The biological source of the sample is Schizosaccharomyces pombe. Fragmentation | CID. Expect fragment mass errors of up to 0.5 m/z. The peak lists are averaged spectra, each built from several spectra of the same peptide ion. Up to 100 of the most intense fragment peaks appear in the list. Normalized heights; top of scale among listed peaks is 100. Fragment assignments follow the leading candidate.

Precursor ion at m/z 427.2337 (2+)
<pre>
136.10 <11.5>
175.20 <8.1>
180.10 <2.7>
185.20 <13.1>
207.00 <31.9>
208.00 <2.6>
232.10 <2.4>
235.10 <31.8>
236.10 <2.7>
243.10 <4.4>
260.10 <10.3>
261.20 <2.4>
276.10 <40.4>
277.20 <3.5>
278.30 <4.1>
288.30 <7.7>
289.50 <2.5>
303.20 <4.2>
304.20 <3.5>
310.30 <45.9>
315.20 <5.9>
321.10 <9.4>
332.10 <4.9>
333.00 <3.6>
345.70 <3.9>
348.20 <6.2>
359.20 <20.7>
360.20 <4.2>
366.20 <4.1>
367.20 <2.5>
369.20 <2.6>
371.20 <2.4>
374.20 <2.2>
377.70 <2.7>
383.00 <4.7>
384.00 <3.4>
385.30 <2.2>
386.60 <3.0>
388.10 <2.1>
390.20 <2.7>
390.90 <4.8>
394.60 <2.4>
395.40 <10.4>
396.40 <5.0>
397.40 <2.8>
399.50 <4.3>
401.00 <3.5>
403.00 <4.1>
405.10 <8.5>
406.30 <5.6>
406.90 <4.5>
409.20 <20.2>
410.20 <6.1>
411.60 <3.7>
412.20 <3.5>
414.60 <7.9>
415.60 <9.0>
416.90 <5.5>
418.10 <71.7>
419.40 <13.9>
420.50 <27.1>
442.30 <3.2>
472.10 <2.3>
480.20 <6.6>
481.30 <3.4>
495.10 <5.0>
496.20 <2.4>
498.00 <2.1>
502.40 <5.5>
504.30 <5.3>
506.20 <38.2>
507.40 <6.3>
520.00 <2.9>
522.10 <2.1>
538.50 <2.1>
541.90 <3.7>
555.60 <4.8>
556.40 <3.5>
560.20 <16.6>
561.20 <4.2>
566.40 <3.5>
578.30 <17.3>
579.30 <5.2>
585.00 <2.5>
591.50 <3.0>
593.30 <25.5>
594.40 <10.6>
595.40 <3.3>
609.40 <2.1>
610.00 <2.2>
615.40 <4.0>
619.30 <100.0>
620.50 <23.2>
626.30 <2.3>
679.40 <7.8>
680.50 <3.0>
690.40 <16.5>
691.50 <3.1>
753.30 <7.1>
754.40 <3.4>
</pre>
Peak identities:
y1 +R: 175.20
y3 +AL: 359.20
y4 +M(+15.99): 506.20
y5 +L: 619.30
y5 2+: 310.30
y6 +A: 690.40
b2 +YA: 235.10
b3 +L: 348.20
b6 +M(+15.99)AL: 679.40
a2: 207.00
prec-H2O 2+: 418.10
y3 isotope: 360.20
y4 isotope: 507.40
b6 isotope: 680.50
y6 isotope: 691.50
Suggested sequence: YALM(+15.99)ALR
P(correct): 99%
Other possibilities: nothing close
Modifications: oxidation on M4 | Theoretical neutral mass: 852.4528 Da | Matched intensity: 43% | Bonds covered: 5 of 6 | From protein: Uncharacterized RNA-binding protein C4F6.14 (SPBC4F6.14, O74400) | Protein positions: 551-557 | Taxon: Schizosaccharomyces pombe | Order taken from the database: A5-L6